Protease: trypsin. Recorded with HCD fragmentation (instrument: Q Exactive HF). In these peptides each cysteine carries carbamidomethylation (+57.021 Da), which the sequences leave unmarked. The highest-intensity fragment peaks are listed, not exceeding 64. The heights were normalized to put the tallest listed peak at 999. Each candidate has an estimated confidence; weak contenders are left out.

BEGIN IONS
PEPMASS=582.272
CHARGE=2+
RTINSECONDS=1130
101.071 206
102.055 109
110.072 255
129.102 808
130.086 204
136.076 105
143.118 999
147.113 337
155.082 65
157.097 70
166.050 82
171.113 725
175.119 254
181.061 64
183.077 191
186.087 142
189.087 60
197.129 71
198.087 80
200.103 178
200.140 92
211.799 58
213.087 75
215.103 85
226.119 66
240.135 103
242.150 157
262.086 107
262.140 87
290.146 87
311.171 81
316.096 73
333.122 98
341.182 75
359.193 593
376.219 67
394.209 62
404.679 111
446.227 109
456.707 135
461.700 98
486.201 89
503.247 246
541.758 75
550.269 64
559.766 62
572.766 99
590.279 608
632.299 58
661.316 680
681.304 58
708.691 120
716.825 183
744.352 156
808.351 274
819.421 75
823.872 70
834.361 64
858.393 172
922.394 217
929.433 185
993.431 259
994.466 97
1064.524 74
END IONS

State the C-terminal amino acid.
Lysine [K].

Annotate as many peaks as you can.
147.113 = y1, 262.140 = y2, 359.193 = y3, 446.227 = y4, 503.247 = y5, 590.279 = y6, 661.316 = y7, 808.351 = y8, 404.679 = y8^2+, 922.394 = y9, 461.700 = y9^2+, 993.431 = y10, 171.113 = b2, 242.150 = b3, 129.102 = y1-H2O, 130.086 = y1-NH3, 341.182 = y3-H2O, 744.352 = y8-CH4SO, 858.393 = y9-CH4SO, 929.433 = y10-CH4SO, 486.201 = b5-NH3, 143.118 = a2, 550.269 = precursor-CH4SO^2+, 186.087 = int. AN, 213.087 = int. PD, 262.086 = int. NM(ox), 333.122 = int. ANM(ox)

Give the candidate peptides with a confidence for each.
1. GLANM(ox)ASGSPDK | firm, 99%

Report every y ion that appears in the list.
y1, y2, y3, y4, y5, y6, y7, y8, y9 and y10.

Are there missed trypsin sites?
No, none.

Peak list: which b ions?
b2 and b3.